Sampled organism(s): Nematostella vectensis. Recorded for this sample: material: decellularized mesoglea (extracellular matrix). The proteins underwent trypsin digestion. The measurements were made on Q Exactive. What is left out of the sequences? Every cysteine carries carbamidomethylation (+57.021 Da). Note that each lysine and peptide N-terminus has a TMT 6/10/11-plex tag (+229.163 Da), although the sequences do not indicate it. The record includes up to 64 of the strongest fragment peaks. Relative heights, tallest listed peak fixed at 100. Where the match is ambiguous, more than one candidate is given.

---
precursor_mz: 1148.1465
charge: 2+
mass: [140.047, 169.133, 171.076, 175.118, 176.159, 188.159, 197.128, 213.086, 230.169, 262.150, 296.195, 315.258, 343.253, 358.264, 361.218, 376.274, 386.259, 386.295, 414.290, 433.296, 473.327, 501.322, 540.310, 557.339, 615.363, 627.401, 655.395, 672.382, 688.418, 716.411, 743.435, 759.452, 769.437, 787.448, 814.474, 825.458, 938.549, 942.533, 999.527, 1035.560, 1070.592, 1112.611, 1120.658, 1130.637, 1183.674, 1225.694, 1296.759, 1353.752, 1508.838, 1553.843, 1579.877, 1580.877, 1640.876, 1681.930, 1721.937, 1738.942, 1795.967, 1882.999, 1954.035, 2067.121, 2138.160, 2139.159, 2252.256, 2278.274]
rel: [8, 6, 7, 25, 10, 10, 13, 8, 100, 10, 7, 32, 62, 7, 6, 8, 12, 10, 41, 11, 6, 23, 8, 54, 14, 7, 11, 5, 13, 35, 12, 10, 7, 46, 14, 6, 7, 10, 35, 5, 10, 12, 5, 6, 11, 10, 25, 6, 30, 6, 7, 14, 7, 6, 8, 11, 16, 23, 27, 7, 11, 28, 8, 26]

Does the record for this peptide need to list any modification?
No reportable modification.

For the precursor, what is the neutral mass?
The value is 2294.278 Da, the product of (m/z − 1.00728) and 2.

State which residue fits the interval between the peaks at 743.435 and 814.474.
The two peaks differ by 71.039; this matches alanine (A), residue mass 71.037.

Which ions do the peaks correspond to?
175.12: y1 +R, 262.15: y2 +S, 361.22: y3 +V, 557.34: y5 +PV, 743.44: y7 +SV, 814.47: y8 +A, 942.53: y9 +Q, 1070.59: y10 +Q, 1183.67: y11 +L, 1296.76: y12 +I, 1508.84: y14 +PD, 1579.88: y15 +A, 343.25: b1 +L, 414.29: b2 +A, 501.32: b3 +S, 615.36: b5 +GG, 716.41: b6 +T, 787.45: b7 +A, 999.53: b9 +PD, 1112.61: b10 +I, 1225.69: b11 +L, 1353.75: b12 +Q, 1738.94: b16, 540.31: y5-17, 769.44: b7-18, 315.26: a1, 386.30: a2, 473.33: a3, 688.42: a6, 759.45: a7, 169.13: VP-28 internal, 197.13: VP internal, 213.09: PD internal, 296.20: VPV internal, 230.17: intact tag

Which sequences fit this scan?
- LASGGTAPDILQQASVPVVSR	very strong

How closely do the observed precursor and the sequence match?
Error in ppm: -0.5 (calculated m/z 1148.1471).

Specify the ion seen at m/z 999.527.
Identity of m/z 999.527: b9 - the first 9 residues (LASGGTAPD), charge 1+.

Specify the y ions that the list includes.
y1, y2, y3, y5, y7, y8, y9, y10, y11, y12, y14 and y15.